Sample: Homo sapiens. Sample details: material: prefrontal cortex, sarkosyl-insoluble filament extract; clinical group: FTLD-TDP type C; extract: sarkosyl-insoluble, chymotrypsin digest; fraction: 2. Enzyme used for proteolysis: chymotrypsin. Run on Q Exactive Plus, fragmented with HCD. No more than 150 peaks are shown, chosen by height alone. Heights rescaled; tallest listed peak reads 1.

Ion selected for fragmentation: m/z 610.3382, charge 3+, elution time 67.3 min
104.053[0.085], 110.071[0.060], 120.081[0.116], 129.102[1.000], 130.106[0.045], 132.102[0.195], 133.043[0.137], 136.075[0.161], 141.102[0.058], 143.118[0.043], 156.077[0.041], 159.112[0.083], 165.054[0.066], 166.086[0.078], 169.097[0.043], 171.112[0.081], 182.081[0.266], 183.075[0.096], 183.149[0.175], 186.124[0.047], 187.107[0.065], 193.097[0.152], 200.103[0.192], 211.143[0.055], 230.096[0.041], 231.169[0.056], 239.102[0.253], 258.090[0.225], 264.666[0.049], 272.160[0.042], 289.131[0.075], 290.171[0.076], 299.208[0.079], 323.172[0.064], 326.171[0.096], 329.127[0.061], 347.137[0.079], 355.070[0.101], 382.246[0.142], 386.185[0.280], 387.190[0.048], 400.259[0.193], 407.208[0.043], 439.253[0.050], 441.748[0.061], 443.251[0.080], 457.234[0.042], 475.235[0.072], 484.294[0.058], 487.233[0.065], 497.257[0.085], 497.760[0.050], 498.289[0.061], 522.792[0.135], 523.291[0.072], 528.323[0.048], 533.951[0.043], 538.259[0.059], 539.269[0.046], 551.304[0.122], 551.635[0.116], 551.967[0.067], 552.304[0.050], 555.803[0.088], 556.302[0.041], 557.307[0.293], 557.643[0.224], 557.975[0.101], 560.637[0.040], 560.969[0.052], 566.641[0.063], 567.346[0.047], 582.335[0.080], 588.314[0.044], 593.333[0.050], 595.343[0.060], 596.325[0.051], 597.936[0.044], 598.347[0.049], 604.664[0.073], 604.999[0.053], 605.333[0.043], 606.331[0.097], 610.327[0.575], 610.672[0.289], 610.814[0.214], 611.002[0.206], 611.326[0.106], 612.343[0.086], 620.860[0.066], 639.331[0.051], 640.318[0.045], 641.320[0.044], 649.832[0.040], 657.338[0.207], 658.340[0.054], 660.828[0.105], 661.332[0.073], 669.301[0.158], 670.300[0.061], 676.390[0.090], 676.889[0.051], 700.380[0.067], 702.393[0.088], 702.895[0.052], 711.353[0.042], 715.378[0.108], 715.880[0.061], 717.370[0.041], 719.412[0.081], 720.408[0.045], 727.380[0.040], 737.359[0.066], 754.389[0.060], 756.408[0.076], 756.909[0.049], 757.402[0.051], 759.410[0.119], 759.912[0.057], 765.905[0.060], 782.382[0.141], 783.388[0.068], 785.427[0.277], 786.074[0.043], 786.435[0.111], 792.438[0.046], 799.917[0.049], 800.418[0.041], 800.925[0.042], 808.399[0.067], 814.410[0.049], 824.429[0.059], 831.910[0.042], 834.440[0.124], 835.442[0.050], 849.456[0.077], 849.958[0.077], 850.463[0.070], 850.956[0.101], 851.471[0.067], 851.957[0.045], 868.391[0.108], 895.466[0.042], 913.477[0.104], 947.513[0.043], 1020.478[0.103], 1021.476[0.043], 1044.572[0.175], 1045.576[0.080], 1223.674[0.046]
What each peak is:
132.102	y1
133.043	Imm-C(cam)
141.102	b3-H2O++
169.097	b2-NH3
186.124	b2
231.169	y2
272.160	int(GIT)
299.208	b3
326.171	int(PID)
329.127	int(C[Carbamidomethyl]SV-H2O)
347.137	int(C[Carbamidomethyl]SV)
382.246	b4-H2O
386.185	int(PC[Carbamidomethyl]K)
387.190	int(PC[Carbamidomethyl]K) 13C
400.259	b4
439.253	int(PIDI)
441.748	b8++
475.235	int(KC[Carbamidomethyl]SV)
487.233	int(TPC[Carbamidomethyl]K)
498.289	b9++
522.792	y9++
523.291	y9++ 13C
555.803	b10++
556.302	b10++ 13C
567.346	int(PIDIK)
588.314	y5-H2O
596.325	int(PC[Carbamidomethyl]KPI)
604.664	precursor-NH3+++
604.999	precursor-NH3+++ 13C
605.333	precursor-NH3+++ 13C2
606.331	y5
612.343	b11++
639.331	b6-H2O
640.318	b6-NH3
657.338	b6
658.340	b6 13C
676.390	b12++
676.889	b12++ 13C
702.393	y6-NH3
711.353	int(PC[Carbamidomethyl]KPID)
715.378	y12++
715.880	y12++ 13C
719.412	y6
727.380	int(PIDIKC[Carbamidomethyl])
756.408	b13++
756.909	b13++ 13C
765.905	y13++
785.427	b7
786.435	b7 13C
799.917	b14++
800.418	b14++ 13C
800.925	b14++ 13C2
834.440	y7
835.442	y7 13C
849.456	b15++
849.958	b15++ 13C
850.463	b15++ 13C2
850.956	y15++
947.513	y8
1044.572	y9
1045.576	y9 13C
1223.674	b11
Proposed peptides:
  KGITPC[Carbamidomethyl]KPIDIKC[Carbamidomethyl]SVL (0.99)
Modified residues: carbamidomethylation on C6 and carbamidomethylation on C13
Formula: C80H141N21O23S2
Calculated monoisotopic mass: 1827.9951 Da
Precursor error: -1.3 ppm
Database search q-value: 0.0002
Source protein: Dihydroxyacetone phosphate acyltransferase (GNPAT, O15228)
Protein's organism: Homo sapiens
Neutral mass: 1827.993 Da
Stretches of unproven order: P5-C6